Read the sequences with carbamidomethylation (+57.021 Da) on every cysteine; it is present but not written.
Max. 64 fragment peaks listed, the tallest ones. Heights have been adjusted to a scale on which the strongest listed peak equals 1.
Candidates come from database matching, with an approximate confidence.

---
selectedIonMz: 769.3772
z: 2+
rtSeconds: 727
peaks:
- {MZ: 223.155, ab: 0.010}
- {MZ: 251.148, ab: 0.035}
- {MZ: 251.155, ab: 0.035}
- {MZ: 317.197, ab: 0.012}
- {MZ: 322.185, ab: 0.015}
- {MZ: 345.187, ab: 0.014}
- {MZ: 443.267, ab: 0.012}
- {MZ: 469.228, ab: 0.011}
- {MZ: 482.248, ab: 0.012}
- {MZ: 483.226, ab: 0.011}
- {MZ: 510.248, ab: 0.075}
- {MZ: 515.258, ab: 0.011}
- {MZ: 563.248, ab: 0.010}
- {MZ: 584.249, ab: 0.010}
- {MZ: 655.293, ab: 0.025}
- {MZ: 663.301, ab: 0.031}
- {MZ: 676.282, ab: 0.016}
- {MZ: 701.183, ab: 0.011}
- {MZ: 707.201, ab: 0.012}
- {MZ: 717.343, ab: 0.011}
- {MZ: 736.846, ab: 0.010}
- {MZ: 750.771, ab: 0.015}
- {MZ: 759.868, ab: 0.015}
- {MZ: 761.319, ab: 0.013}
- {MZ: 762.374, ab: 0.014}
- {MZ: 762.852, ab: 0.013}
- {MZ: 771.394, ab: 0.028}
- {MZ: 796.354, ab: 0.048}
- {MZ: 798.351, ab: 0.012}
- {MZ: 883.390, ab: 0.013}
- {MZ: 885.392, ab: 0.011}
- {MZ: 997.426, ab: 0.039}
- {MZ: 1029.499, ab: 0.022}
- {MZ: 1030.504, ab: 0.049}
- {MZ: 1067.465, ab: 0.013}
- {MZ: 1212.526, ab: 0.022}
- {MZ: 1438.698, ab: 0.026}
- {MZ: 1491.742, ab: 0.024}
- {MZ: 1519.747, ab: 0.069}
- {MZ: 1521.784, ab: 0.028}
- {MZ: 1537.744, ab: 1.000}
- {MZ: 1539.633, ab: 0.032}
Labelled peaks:
317.197,y(3)+
796.354,y(8)+
883.390,y(9)+
997.426,y(10)+
563.248,y(11)++
1212.526,y(12)+
663.301,y(13)++
1438.698,y(14)+
Assignment: VLLSQNSGDYSGAAR, probability 0.90
Mods: none | Molecular formula: C64H104N20O24 | Calculated mass: 1536.7532 Da | Mass error: -8.7 ppm | Bond coverage: 8 of 14 | Measured neutral mass: 1536.740 Da | Residues whose order the peaks leave open: G8-G12, A13-R15

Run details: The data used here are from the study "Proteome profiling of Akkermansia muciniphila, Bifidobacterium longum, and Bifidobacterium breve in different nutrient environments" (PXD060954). The sample was prepared from Akkermansia muciniphila ATCC BAA-835. The study asks how glycans shape growth and protein expression of Akkermansia muciniphila, Bifidobacterium breve and Bifidobacterium longum in monoculture and pairwise co-culture. Cultures were grown anaerobically for 24 h in BHI base medium alone or with glucose + N-acetylglucosamine, mucin or arabinoxylan, with three biological replicates each, and analysed by label-free proteomics. Recorded for this sample: strain: ATCC BAA-835; treatment: monoculture; medium: BHI base medium; material: cell pellet; time: 24 h. The digestion used trypsin. Instrument for these spectra: timsTOF Pro.